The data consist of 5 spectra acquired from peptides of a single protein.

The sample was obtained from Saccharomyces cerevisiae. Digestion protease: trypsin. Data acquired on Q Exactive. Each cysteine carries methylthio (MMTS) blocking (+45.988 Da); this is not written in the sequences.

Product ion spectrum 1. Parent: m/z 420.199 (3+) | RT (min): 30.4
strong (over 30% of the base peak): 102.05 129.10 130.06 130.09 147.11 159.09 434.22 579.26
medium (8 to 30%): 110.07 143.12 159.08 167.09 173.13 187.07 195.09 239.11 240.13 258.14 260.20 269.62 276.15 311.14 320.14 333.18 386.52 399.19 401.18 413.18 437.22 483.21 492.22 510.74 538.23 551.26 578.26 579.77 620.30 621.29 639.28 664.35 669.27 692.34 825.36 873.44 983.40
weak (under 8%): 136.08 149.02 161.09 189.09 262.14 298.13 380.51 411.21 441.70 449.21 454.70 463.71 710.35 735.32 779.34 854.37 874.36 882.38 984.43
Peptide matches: {"THREDWTGEK": "99%"}
Peak annotations: 102.05 -> imm E, 110.07 -> imm H, 129.10 -> y1-H2O, 130.09 -> y1-NH3, 147.11 -> y1, 159.08 -> internal TG, 159.09 -> imm W, 167.09 -> y3++, 187.07 -> internal GE, 239.11 -> b2, 258.14 -> y2-H2O, 276.15 -> y2, 311.14 -> b5-H2O++, 320.14 -> b5++, 333.18 -> y3, 386.52 -> y9+++, 401.18 -> internal RED, 413.18 -> b6++, 434.22 -> y4, 454.70 -> b7-H2O++, 463.71 -> b7++, 483.21 -> b8-H2O++, 492.22 -> b8++, 510.74 -> y8++, 538.23 -> internal HRED, 620.30 -> y5, 639.28 -> b5, 825.36 -> b6

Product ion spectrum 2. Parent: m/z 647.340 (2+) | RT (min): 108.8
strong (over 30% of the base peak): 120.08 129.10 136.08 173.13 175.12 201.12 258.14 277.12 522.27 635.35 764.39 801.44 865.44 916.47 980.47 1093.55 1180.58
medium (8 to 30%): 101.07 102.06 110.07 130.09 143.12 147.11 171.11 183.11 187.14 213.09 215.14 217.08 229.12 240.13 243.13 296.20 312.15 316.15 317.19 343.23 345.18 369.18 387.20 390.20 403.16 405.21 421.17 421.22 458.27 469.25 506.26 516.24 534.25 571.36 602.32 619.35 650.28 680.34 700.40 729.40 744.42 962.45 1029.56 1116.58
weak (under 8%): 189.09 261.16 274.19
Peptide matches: {"ISLDTELTM[+15.9949]VR": "99%"}
Peak annotations: 102.06 -> imm E, 173.13 -> a2, 175.12 -> y1, 183.11 -> b2-H2O, 201.12 -> b2, 274.19 -> y2, 296.20 -> b3-H2O, 316.15 -> internal SLD, 421.22 -> y3, 458.27 -> y4-CH4SO, 522.27 -> y4, 571.36 -> y5-CH4SO, 635.35 -> y5, 700.40 -> y6-CH4SO, 764.39 -> y6, 801.44 -> y7-CH4SO, 865.44 -> y7, 916.47 -> y8-CH4SO, 962.45 -> y8-H2O, 980.47 -> y8, 1029.56 -> y9-CH4SO, 1093.55 -> y9, 1116.58 -> y10-CH4SO, 1180.58 -> y10

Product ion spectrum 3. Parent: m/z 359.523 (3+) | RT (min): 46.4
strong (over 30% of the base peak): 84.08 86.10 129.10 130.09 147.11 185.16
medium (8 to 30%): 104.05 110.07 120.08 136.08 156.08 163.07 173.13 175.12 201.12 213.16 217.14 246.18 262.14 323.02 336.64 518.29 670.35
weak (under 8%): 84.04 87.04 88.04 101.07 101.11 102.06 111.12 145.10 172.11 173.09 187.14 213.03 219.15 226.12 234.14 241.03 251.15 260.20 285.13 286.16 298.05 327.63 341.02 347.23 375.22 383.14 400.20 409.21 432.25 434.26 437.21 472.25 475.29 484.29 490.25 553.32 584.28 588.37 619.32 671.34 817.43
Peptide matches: {"MKFGEHLSK": "99%"}
Peak annotations: 84.04 -> imm E-H2O, 84.08 -> imm K-NH3, 86.10 -> imm L/I, 101.11 -> imm K, 102.06 -> imm E, 104.05 -> imm M, 110.07 -> imm H, 120.08 -> imm F, 129.10 -> y1-H2O, 130.09 -> y1-NH3, 147.11 -> y1, 234.14 -> y2, 347.23 -> y3, 409.21 -> y7++, 437.21 -> internal GEHL, 484.29 -> y4, 670.35 -> y6, 817.43 -> y7

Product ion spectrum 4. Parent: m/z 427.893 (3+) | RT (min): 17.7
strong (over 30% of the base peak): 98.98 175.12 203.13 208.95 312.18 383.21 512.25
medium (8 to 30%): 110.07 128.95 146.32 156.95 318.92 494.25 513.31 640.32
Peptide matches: {"LRKDEGAEAHR": "99%"}
Peak annotations: 110.07 -> imm H, 175.12 -> y1, 312.18 -> y2, 383.21 -> y3, 494.25 -> y4-H2O, 512.25 -> y4, 513.31 -> b4, 640.32 -> y6

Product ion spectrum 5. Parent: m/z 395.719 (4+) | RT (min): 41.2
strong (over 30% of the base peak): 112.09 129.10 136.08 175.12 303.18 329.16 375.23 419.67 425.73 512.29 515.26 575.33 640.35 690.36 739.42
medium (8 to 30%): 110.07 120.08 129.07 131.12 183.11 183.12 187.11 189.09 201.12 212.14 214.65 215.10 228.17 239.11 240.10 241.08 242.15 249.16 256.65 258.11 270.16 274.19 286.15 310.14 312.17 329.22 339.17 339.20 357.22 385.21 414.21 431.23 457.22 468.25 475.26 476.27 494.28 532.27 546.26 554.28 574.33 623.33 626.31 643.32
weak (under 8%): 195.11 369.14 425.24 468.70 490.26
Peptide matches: {"VKEVQEQVQHTVR": "99%"}
Peak annotations: 110.07 -> imm H, 112.09 -> imm R-NH3, 175.12 -> y1, 228.17 -> b2, 256.65 -> y4++, 274.19 -> y2, 312.17 -> y5-NH3++, 329.22 -> a3, 339.20 -> b3-H2O, 357.22 -> b3, 375.23 -> y3, 425.24 -> y7-H2O++, 425.73 -> y7-NH3++, 490.26 -> y8-NH3++, 494.28 -> y4-H2O, 512.29 -> y4, 554.28 -> y9-NH3++, 623.33 -> y5-NH3, 640.35 -> y5, 739.42 -> y6

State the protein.
Vacuolar transporter chaperone complex subunit 4 (VTC4, P47075).

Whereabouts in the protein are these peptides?
MKFGEHLSK (1-9), VKEVQEQVQHTVR (74-86), LRKDEGAEAHR (254-264), THREDWTGEK (282-291), ISLDTELTMVR (374-384).

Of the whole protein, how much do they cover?
54 of 721 amino acid residues (7%).